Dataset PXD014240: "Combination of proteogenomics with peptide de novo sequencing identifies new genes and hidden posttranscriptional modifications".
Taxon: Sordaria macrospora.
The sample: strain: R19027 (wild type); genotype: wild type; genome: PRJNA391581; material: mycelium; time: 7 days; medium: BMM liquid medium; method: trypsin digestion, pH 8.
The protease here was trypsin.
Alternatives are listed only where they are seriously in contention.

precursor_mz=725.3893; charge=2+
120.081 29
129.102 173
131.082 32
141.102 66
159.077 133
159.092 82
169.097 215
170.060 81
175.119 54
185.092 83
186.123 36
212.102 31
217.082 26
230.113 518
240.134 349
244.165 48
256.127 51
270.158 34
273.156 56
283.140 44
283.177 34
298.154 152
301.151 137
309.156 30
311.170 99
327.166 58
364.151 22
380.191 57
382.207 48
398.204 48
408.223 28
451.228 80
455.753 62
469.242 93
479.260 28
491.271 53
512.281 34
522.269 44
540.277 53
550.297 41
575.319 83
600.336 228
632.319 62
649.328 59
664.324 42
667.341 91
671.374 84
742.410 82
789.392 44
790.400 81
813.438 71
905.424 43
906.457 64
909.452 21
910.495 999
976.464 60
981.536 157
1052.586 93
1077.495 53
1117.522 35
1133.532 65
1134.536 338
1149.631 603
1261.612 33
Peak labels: {"y10": 910.495, "y13": 1149.631, "b3": 230.113, "AAP internal": 240.134, "y6": 600.336, "AP internal": 169.097, "y1-H2O": 129.102, "y11": 981.536, "b4": 301.151, "b2": 159.077, "AAAP internal": 311.170, "b6": 469.242, "y7": 671.374, "y13 2+": 575.319, "y8": 742.410, "b6-H2O": 451.228, "y9": 813.438, "AP-CO internal": 141.102, "y10 2+": 455.753, "b5-H2O": 380.191, "a4": 273.156, "y11 2+": 491.271, "b7": 540.277, "SAP internal": 256.127, "b5": 398.204, "y2": 244.165, "b4-H2O": 283.140, "b7-H2O": 522.269, "a7": 512.281, "a2": 131.082, "b3-H2O": 212.102, "PAAPA internal": 408.223, "PAAPAA internal": 479.260}
Peptide call: SAAAPAAPAAAPTSAPK 99%
Formula: C63H104N18O21; Calculated mass: 1448.7623 Da; Mass error: +1.2 ppm; Share of listed intensity explained: 71%; Backbone bonds with an ion: 11 of 16; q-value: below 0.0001; Precursor neutral mass: 1448.764 Da; Order taken from the database: S1-A2, P12-A15, P16-K17